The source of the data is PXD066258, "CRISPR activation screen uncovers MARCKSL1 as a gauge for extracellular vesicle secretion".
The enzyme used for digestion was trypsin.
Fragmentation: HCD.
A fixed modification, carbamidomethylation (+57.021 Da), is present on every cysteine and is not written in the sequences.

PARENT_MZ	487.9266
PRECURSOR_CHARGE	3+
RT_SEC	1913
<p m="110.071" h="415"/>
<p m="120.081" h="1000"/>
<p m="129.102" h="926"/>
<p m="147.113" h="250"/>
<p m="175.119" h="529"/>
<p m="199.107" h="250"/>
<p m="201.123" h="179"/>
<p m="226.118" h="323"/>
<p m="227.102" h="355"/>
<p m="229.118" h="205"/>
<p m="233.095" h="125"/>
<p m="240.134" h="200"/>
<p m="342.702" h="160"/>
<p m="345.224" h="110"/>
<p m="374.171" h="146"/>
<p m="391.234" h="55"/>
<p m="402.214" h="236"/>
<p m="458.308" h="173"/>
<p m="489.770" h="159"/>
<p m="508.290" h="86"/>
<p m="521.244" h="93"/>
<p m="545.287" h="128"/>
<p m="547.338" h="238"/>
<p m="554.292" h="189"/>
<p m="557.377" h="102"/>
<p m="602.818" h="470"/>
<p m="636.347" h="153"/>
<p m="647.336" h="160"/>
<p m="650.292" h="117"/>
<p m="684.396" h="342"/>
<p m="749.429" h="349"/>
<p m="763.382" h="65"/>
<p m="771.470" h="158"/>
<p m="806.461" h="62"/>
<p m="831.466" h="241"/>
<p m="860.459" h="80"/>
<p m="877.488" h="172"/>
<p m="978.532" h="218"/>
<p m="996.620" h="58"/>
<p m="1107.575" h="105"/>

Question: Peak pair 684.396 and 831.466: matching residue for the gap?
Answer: The separation is 147.070, consistent with phenylalanine (F) at residue mass 147.068.

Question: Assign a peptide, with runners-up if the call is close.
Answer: GSIPEFFHIMKR (99%)

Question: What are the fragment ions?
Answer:
175.119,y1+
547.338,y4+
684.396,y5+
342.702,y5++
831.466,y6+
978.532,y7+
489.770,y7++
1107.575,y8+
554.292,y8++
602.818,y9++
402.214,y9+++
545.287,y8-H2O++
240.134,b3-H2O+
199.107,int(PE-CO)
201.123,int(SI)
227.102,int(PE)
374.171,int(PEF)
110.071,Imm-H
120.081,Imm-F